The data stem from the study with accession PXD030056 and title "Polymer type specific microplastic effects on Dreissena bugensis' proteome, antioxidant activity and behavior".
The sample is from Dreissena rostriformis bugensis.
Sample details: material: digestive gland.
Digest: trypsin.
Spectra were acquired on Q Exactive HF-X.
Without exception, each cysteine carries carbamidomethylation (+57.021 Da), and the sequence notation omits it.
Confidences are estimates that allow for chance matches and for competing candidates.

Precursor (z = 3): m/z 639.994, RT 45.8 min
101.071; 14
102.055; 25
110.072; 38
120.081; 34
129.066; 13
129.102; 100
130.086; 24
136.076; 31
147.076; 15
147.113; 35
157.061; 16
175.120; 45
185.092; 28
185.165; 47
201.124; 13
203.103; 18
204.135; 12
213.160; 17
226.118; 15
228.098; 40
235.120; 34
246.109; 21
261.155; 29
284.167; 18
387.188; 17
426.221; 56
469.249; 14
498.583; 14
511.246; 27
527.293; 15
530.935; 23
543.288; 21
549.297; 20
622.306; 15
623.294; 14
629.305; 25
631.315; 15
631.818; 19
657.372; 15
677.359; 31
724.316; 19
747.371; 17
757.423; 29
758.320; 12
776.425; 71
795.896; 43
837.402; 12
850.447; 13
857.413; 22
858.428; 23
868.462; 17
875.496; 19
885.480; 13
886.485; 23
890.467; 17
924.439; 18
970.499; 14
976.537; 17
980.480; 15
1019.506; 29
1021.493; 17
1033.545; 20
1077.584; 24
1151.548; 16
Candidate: VIDPHEEKIVESHTER
Assignment confidence: 90%
Also possible: none
Mods: none
Molecular formula: C82H132N24O29
Share of listed intensity explained: 20%
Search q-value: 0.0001
Protein match: NADH dehydrogenase [ubiquinone] iron-sulfur protein 4, mitochondrial (DPMN_113720, A0A9D4KIR6)
Observed mass: 1916.960 Da
Residues the ladder does not order: V1-I2, H5-K8, V10-E11, S12-E15
Annotated peaks: immonium E = 102.055; immonium H = 110.072; y1 = 175.120; a2 = 185.165; b2 = 213.160; y13^3 = 530.935; y5 = 629.305; y12^2 = 747.371; y13^2 = 795.896; y7 = 857.413; y8 = 970.499